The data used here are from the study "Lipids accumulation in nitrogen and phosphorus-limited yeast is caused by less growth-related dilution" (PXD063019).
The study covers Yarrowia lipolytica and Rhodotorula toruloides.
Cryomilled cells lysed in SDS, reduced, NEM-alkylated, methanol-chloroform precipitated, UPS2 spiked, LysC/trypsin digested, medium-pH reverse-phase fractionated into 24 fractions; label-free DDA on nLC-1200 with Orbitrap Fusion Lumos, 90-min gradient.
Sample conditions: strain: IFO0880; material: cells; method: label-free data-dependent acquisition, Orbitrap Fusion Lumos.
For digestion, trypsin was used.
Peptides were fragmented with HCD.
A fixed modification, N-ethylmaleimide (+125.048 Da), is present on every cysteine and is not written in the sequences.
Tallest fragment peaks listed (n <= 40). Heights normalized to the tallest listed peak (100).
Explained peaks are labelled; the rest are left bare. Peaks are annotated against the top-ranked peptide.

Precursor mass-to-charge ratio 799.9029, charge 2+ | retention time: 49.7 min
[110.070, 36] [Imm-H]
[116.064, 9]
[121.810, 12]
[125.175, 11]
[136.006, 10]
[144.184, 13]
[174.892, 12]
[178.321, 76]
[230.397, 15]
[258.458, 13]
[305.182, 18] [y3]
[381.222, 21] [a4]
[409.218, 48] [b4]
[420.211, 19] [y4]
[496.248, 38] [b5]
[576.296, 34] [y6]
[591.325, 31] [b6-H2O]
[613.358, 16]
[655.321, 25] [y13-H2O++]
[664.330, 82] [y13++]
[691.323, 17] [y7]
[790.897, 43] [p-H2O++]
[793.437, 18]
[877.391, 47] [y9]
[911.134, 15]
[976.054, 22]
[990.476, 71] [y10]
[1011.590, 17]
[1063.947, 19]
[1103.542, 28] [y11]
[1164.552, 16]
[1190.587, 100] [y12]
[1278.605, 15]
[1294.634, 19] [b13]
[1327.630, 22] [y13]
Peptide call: SALHSILADDGVDASK
ID confidence: very high
Modifications: none | Formula: C67H111N19O26 | Calculated monoisotopic mass: 1597.7948 Da | Precursor mass error: -2.2 ppm | Share of listed intensity explained: 69% | Observed mass: 1597.791 Da